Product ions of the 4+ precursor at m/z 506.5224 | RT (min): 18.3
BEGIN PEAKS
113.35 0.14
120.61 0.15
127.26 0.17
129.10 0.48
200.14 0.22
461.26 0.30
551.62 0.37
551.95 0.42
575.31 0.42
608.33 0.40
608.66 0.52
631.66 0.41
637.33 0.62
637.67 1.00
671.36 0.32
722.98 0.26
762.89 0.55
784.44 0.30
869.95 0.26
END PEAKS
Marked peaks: y6 at 671.36; y7 +L at 784.44; y8++ +H at 461.26; y10++ +ID at 575.31; y14++ at 762.89; y15+++ +K at 551.62; y17+++ +VA at 608.33; y18+++ +S at 637.33; int AK at 200.14; y15+++ 13C at 551.95; y17+++ 13C at 608.66; y18+++ 13C at 637.67
Potential peptides:
1) LSVAKSNSSIDHLGSHSKR (prob. 90%)
Precursor mass error: -0.1 ppm
Backbone bonds with an ion: 8 of 18
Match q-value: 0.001
Source protein: Protein Shroom2 (SHROOM2, Q13796)
Location: 188-206
Protein's organism: Homo sapiens
Measured neutral mass: 2022.060 Da
Stretches of unproven order: V3-A4, S6-S9, I10-D11, G14-R19

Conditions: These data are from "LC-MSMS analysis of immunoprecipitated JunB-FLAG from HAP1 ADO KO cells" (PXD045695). The sample comes from Homo sapiens. The sample: strain: HAP1; material: cells; genotype: ADO knockout, transfected with JUNB-FLAG plasmid; health: chronic myelogenous leukemia derived cell line; treatment: non-targeting control siRNA; dose: 25 nM siRNA; medium: IMDM; extract: JUNB-FLAG immunoprecipitation (Flag-Trap), Arg-C digest. Data were collected with HCD fragmentation on Orbitrap Eclipse.